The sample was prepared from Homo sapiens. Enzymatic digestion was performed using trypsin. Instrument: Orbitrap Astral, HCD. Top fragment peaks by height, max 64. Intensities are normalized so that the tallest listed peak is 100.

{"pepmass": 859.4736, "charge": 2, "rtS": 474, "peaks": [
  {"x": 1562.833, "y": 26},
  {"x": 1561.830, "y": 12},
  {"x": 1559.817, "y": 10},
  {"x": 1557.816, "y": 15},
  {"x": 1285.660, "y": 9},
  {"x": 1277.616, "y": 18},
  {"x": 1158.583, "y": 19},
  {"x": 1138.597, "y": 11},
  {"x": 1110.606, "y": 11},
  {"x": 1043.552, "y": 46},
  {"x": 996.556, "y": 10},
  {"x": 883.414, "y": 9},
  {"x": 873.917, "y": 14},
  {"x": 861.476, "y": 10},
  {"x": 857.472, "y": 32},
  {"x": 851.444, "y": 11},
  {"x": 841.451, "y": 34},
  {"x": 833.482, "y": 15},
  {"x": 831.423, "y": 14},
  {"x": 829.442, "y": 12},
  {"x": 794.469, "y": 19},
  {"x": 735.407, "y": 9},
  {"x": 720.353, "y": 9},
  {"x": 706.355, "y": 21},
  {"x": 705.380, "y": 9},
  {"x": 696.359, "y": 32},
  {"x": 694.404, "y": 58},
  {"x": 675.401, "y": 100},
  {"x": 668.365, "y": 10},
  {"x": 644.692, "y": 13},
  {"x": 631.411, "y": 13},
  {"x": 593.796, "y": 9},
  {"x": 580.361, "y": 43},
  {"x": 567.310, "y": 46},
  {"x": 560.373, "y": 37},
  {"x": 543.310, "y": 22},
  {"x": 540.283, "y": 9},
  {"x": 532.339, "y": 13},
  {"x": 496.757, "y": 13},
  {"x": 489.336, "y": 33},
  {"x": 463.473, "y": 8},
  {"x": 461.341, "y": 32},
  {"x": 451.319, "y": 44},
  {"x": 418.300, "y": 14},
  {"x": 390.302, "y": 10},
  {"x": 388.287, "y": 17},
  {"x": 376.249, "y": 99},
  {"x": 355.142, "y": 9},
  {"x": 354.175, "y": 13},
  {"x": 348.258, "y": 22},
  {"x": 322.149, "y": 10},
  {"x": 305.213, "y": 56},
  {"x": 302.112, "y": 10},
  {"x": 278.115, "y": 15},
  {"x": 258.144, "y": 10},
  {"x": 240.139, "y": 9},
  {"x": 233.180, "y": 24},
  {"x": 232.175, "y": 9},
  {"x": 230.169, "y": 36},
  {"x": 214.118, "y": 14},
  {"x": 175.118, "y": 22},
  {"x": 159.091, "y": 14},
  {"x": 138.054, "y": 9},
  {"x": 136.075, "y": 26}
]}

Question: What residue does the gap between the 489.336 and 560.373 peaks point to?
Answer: Difference 71.037, in line with alanine (A) (residue mass 71.037).

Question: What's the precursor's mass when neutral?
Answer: The calculation (m/z − 1.00728) × 2 returns 1716.933 Da.

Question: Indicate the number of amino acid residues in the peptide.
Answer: 9 residues in total.

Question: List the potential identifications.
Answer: (+304.21)-AIADWYNEK(+304.21)
How sure: 0.99
Lower-ranked matches: none

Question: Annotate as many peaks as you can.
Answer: [(451.319, "y1"), (580.361, "y2"), (694.404, "y3"), (857.472, "y4"), (1043.552, "y5"), (1158.583, "y6"), (376.249, "b1"), (489.336, "b2"), (560.373, "b3"), (675.401, "b4"), (861.476, "b5"), (1138.597, "b7"), (348.258, "a1"), (461.341, "a2"), (833.482, "a5"), (278.115, "int YN"), (302.112, "int DW"), (136.075, "immonium Y"), (159.091, "immonium W"), (305.213, "whole tag")]

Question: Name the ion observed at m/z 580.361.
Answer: m/z 580.361 is assigned as y2, that is, the last 2 residues (EK), charge 1+.

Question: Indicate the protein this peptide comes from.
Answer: RNA-binding protein RO60 (RO60, P10155), residues 151 to 159.

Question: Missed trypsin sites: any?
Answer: None present.

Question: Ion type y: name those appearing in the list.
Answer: y1, y2, y3, y4, y5 and y6.